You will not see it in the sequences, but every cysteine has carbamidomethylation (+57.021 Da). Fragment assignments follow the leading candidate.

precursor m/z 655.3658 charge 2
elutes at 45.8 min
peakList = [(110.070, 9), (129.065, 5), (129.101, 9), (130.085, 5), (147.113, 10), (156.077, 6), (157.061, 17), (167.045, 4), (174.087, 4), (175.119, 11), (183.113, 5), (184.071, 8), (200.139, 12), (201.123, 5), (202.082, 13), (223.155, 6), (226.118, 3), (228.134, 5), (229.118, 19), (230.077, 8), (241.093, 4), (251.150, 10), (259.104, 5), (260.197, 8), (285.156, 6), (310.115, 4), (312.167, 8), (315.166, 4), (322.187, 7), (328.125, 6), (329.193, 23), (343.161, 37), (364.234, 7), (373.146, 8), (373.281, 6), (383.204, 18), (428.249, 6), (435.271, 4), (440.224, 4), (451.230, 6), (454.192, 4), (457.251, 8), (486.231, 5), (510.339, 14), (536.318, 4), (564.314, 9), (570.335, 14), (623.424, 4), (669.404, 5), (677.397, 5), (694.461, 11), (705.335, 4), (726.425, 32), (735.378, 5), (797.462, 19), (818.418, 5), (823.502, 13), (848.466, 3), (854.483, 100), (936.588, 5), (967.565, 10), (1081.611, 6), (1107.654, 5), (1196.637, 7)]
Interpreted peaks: 129.07 internal-GA; 175.12 y1+; 200.14 internal-NI-CO; 201.12 a2+; 202.08 internal-DN-CO; 226.12 internal-QP; 228.13 internal-NI; 229.12 b2+; 230.08 internal-DN; 285.16 internal-NIG; 312.17 y3-NH3+; 315.17 a3+; 329.19 y3+; 343.16 b3+; 440.22 y4-NH3+; 457.25 y4+; 570.34 y5+; 669.40 y6+; 726.43 y7+; 797.46 y8+; 854.48 y9+; 967.57 y10+; 1081.61 y11+; 1196.64 y12+
Sequence: IDNIGAGVIQPGR, probability 99%
Elemental formula: C56H96N18O18 | Precursor mass error: +1.6 ppm | Taxon: Homo sapiens | Residues whose order the peaks leave open: P11-G12

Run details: Species sampled: Homo sapiens. Recorded for this sample: clinical group: histologically normal; time: adult; material: B cells; extract: basic reversed-phase peptide fractionation; method: basic reversed-phase fractionation, LTQ Orbitrap Elite; fraction: 10. Fragmentation = HCD.